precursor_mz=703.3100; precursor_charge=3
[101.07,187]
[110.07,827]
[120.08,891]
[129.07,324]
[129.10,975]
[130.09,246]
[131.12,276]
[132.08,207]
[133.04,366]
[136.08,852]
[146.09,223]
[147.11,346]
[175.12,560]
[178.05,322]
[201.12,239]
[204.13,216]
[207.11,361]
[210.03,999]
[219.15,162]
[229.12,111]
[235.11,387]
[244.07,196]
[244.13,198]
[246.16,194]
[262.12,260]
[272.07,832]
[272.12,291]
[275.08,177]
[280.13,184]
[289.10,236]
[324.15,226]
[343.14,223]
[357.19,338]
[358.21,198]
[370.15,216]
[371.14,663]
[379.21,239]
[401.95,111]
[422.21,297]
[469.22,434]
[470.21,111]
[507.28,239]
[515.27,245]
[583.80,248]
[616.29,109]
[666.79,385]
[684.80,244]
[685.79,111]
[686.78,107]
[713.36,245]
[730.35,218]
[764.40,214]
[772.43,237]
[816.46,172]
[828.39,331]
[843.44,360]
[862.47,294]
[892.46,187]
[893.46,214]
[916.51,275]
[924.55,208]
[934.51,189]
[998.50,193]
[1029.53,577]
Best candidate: QC(+57.02)VVFNC(+57.02)SDGLDYKAM(+15.99)GK
Assignment confidence: fairly high
Alternative assignments: none in contention
PTMs: carbamidomethylation on C2, carbamidomethylation on C7 and oxidation on M16
Elemental formula: C88H138N24O30S3
Calculated monoisotopic mass: 2106.9173 Da
Matched intensity: 43%
Organism: Homo sapiens
Precursor neutral mass: 2106.908 Da
Order not fixed by the main ion series: Q1-C2, V3-D9, G10-L11, Y13-K14, A15-M16
Peak assignments: y1 +K at 147.11 | y2 +G at 204.13 | y4 +AM(+15.99) at 422.21 | y6 +YK at 713.36 | y6^2 at 357.19 | y7 +D at 828.39 | y9 +GL at 998.50 | b2 +QC(+57.02) at 289.10 | y1-H2O at 129.10 | y1-NH3 at 130.09 | y4-CH4SO at 358.21 | y7-CH4SO at 764.40 | y9-CH4SO at 934.51 | b2-NH3 at 272.07 | b3-H2O at 370.15 | b3-NH3 at 371.14 | b4-H2O at 469.22 | b4-NH3 at 470.21 | b5-H2O at 616.29 | a1 at 101.07 | imm(F) at 120.08 | imm(C(cam)) at 133.04 | imm(Y) at 136.08

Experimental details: Biological source: Homo sapiens. The proteins underwent trypsin digestion. Fragmentation was done with HCD.